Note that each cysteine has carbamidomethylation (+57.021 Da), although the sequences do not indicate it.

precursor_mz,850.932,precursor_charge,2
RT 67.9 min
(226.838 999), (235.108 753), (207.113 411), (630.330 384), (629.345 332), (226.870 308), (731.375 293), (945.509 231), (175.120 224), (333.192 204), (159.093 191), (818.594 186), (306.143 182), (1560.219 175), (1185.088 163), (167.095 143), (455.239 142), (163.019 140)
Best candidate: YAASSYLTLTPAQ[Deamidated]WK
How sure: 85%
PTMs: deamidation on Q13
Molecular formula: C80H117N17O24
Backbone bonds with an ion: 6 of 14
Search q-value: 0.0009
Order not shown by the fragments: Y1-A2, S4-L7, T8-L9, P11-Q13, W14-K15
Interpreted peaks:
- 333.192: y2
- 630.330: y5
- 731.375: y6
- 945.509: y8
- 235.108: b2
- 306.143: b3
- 207.113: a2
- 159.093: Imm-W

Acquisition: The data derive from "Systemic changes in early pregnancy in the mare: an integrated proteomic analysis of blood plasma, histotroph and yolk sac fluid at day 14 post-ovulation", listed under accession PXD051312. Source species: Equus caballus. Recorded for this sample: health: non-pregnant; time: day 14 post-ovulation. Proteins were cut into peptides with trypsin. The spectra were recorded with HCD fragmentation.